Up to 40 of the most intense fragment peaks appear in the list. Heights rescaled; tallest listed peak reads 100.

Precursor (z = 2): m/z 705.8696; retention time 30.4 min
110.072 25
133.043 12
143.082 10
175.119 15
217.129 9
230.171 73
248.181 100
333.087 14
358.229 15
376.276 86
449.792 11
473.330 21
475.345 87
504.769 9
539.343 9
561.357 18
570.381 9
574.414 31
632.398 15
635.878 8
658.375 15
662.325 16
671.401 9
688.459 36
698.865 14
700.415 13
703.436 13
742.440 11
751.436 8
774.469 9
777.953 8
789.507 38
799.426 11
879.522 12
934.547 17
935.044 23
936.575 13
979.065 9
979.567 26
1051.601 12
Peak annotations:
- y1, 376.276
- y2, 475.345
- y3, 574.414
- y4, 688.459
- y5, 789.507
- y6, 936.575
- y7, 1051.601
- b2, 143.082
- internal GC[Carbamidomethyl]D, 333.087
- C(cam) immonium, 133.043
- intact tag, 230.171
Top hit: AAGC[Carbamidomethyl]DFTNVVK[TMT6plex] (prob. 99%)
PTMs: carbamidomethylation on C4 and a TMT 6/10/11-plex tag on K11; Share of listed intensity explained: 46%

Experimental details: Species sampled: Rattus norvegicus. Conditions of this sample: material: adenohypophysis; multiplexed conditions: negative control and GnRH (gonadorelin) treated. The proteins had been digested by trypsin. The fragmentation method was HCD, and the measurements were made on Q Exactive HF.